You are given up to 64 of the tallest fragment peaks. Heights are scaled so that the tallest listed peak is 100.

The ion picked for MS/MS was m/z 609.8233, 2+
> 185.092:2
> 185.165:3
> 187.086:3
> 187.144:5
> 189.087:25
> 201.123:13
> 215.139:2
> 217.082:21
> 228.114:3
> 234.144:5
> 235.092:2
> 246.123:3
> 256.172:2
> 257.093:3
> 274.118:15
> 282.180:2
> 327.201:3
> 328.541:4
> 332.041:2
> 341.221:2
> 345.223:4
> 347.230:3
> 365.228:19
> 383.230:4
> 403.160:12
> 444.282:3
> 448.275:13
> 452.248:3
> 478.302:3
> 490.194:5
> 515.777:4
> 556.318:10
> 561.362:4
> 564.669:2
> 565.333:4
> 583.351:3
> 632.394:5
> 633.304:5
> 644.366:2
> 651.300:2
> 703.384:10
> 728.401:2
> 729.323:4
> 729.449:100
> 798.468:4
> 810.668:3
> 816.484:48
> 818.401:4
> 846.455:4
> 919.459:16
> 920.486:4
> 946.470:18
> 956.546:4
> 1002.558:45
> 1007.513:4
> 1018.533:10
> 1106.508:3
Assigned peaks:
729.449,y7
816.484,y8
1002.558,y9
189.087,a2
217.082,b2
365.228,y7++
274.118,internal-WS
448.275,y4
201.123,internal-IS
403.160,b3
632.394,y6
234.144,y2
187.144,internal-LT-CO
490.194,b4
561.362,y5
383.230,internal-PALT
798.468,y8-H2O
347.230,y3
246.123,internal-WS-CO
215.139,internal-LT
282.180,internal-PAL
185.092,internal-SP
Leading candidate: SQ[+0.9840]WSPALTISK
P(correct): 99%
PTMs: deamidation on Q2; Theoretical neutral mass: 1217.6292 Da; Explained intensity: 69%; Cleavages seen: 8 of 10; Stretches of unproven order: S1-Q2, S10-K11

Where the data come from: In terms of species, the sample is from Homo sapiens. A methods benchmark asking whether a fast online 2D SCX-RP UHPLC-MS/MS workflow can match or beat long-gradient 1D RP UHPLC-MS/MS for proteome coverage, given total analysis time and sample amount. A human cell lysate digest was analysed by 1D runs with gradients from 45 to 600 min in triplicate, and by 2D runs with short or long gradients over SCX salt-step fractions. Sample details: run type: fraction series; material: cell lysate tryptic digest; method: 2D SCX-RP UHPLC-MS/MS, long gradients; fraction: SCX 20 mM salt step. Proteins were digested with trypsin. Fragmentation type: HCD.